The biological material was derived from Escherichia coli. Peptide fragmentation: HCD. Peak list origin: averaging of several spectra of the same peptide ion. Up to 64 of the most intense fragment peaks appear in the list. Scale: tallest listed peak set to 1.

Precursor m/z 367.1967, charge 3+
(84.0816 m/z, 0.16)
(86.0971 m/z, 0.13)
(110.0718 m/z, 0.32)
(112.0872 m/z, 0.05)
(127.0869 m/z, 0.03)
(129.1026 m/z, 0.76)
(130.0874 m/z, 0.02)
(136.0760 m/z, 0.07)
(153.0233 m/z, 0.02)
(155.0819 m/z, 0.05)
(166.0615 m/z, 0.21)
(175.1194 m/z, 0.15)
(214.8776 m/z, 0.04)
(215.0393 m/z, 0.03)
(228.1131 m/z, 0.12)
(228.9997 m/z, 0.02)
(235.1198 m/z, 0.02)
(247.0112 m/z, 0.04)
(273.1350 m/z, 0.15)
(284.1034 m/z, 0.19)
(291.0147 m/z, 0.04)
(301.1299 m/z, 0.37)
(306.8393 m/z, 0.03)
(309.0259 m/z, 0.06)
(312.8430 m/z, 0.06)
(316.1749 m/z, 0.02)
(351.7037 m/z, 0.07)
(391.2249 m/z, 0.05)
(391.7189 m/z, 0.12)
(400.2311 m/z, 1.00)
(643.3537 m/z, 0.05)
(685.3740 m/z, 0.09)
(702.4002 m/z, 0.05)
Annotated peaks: 175.1194 y1, 702.4002 y7, 351.7037 y7 2+, 400.2311 y8 2+, 312.8430 y9 3+, 301.1299 b2, 685.3740 y7-NH3, 391.2249 y8-H2O 2+, 391.7189 y8-NH3 2+, 273.1350 a2, 127.0869 int(PG-CO), 155.0819 int(PG), 235.1198 int(HP), 86.0971 immonium L/I, 110.0718 immonium H, 112.0872 immonium R-NH3, 136.0760 immonium Y
Peptide candidates:
  YHPGGSLGRR	90%
Mods: none
Molecular formula: C47H74N18O13
Matched intensity: 61%
Backbone bonds with an ion: 4 of 9
Order taken from the database: G4-R9